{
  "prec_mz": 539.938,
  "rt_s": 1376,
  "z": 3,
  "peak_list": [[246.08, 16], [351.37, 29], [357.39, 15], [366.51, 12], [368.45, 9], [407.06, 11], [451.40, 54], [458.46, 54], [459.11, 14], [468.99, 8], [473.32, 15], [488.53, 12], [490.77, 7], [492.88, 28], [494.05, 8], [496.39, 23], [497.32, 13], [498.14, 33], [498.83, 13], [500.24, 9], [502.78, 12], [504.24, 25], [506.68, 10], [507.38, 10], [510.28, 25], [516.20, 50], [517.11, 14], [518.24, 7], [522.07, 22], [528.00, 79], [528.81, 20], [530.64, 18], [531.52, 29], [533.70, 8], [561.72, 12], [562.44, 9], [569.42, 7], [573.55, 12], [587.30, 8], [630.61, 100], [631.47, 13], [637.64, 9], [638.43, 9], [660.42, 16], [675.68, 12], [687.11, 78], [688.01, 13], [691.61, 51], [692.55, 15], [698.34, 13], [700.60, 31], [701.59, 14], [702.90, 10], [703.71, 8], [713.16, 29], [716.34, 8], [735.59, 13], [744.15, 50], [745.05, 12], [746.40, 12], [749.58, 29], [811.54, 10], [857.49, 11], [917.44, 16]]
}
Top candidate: MNIHEYQ(+0.98)GKEVLR (confidence 95%)
Elemental formula: C70H112N20O22S
Monoisotopic mass: 1616.7981 Da
Bonds covered: 6 of 12
Source protein: Succinate--CoA ligase [ADP-forming] subunit beta (sucC, P80886)
Peaks accounted for: y10++ at 630.61; y11++ at 687.11; y11+++ at 458.46; y12++ at 744.15; y4 at 516.20; y6++ at 351.37; b4 or y12+++ at 496.39; b2 at 246.08; b7 at 917.44; y4 13C at 517.11; y9++ at 561.72

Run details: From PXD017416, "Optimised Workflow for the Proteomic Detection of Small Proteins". Source species: Bacillus subtilis subsp. subtilis str. 168. Sample conditions: strain: 168 trp+; material: cells (intracellular proteins); extract: Arg-C digest; method: LTQ Orbitrap Elite, CID. Method used for fragmentation: CID. Fragments were measured at unit resolution, so match them within 0.5 m/z.